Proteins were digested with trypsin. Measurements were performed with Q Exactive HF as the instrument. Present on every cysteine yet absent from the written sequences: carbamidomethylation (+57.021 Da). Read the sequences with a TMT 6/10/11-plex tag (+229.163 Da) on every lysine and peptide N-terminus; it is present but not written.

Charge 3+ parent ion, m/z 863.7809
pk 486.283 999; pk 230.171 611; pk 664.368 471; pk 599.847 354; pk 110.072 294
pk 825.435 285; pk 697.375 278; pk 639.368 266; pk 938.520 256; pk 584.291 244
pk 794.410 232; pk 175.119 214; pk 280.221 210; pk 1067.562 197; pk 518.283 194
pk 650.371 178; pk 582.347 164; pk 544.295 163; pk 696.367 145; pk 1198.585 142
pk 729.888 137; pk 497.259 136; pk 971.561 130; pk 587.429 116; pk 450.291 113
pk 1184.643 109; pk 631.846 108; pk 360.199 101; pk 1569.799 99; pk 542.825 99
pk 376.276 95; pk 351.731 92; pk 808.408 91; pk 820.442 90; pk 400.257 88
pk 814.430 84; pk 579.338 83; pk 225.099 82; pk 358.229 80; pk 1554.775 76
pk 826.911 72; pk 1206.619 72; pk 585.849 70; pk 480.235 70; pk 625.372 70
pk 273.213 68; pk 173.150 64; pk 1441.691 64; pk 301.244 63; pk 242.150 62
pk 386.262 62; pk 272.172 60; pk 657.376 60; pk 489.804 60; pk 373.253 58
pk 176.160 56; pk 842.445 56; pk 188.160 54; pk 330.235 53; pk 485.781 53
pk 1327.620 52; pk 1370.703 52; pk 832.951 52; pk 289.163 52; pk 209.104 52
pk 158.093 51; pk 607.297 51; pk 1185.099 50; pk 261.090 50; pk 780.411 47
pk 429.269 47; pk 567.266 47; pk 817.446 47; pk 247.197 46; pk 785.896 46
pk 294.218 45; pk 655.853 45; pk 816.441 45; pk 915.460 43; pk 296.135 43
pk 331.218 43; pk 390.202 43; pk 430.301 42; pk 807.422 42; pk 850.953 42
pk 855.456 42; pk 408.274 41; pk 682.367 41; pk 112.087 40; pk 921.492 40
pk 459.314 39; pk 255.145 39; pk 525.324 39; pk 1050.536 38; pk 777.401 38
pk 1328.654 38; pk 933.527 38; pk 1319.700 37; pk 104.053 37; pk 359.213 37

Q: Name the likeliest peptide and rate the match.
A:
1. KM[+15.9949]EGDLNEMEIQLSHANR 99%

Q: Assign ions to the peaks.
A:
m/z 104.05: M immonium
m/z 110.07: H immonium
m/z 112.09: R-NH3 immonium
m/z 158.09: y1-NH3
m/z 175.12: y1
m/z 230.17: cleaved tag
m/z 289.16: y2
m/z 294.22: b1^2
m/z 296.14: int. SHA
m/z 360.20: y3
m/z 480.24: y4-NH3
m/z 497.26: y4
m/z 518.28: b5^2
m/z 567.27: y5-NH3
m/z 584.29: y5
m/z 587.43: b1
m/z 631.85: b7^2
m/z 696.37: b8^2
m/z 697.38: y6
m/z 807.42: y7-H2O
m/z 808.41: y7-NH3
m/z 825.44: y7
m/z 842.45: p-CH4SO^3
m/z 921.49: y8-NH3
m/z 938.52: y8
m/z 971.56: b5-CH4SO
m/z 1050.54: y9-NH3
m/z 1067.56: y9
m/z 1441.69: y12
m/z 1554.78: y13